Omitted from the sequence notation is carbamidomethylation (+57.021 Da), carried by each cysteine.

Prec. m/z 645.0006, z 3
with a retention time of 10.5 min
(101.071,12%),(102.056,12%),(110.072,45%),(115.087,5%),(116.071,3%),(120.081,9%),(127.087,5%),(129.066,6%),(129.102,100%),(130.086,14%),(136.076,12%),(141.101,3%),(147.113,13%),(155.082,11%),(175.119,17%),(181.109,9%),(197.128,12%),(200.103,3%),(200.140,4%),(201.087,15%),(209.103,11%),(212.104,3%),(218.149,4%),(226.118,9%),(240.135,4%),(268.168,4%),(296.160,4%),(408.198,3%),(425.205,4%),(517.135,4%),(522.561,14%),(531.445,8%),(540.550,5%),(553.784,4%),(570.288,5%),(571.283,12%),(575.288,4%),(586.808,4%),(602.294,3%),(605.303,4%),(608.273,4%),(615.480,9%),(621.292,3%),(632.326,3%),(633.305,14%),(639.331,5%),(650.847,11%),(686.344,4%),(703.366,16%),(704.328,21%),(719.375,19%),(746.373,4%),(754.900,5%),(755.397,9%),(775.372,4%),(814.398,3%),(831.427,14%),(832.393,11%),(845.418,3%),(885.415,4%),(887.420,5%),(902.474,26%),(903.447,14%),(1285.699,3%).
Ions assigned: 101.071 Imm-Q | 102.056 Imm-E | 110.072 Imm-H | 129.102 y1-H2O | 130.086 y1-NH3 | 147.113 y1 | 181.109 AH-CO internal | 197.128 a2 | 200.103 AQ internal | 200.140 y2-H2O | 201.087 AE internal | 209.103 AH internal | 218.149 y2 | 268.168 a3 | 296.160 b3 | 408.198 AHAQ internal | 425.205 b4 | 605.303 a6 | 632.326 y5 | 633.305 b6 | 639.331 parent-NH3+++ | 650.847 y12++ | 686.344 y6-NH3 | 703.366 y6 | 704.328 b7 | 719.375 y13++ | 746.373 y14-NH3++ | 754.900 y14++ | 755.397 y14++ isotope | 814.398 b8-H2O | 831.427 y7 | 832.393 b8 | 885.415 b9-H2O | 902.474 y8 | 903.447 b9
Candidates:
  [Gln->pyro-Glu]-QLAEAHAQAKAQAEREAK (99%)
Modifications: cyclisation to pyroglutamate on the N-terminus; Calculated monoisotopic mass: 1931.9813 Da; From protein: Plectin (PLEC, Q15149); Location: 1511-1528; Organism: Homo sapiens; Precursor neutral mass: 1931.980 Da

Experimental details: Species of origin: Homo sapiens. Sample details: material: primary fibroblasts; treatment: untreated control; extract: nuclear protein fraction; method: LC-MS/MS Q Exactive, data-dependent, label-free. Digestion was done with trypsin. The method of fragmentation was HCD.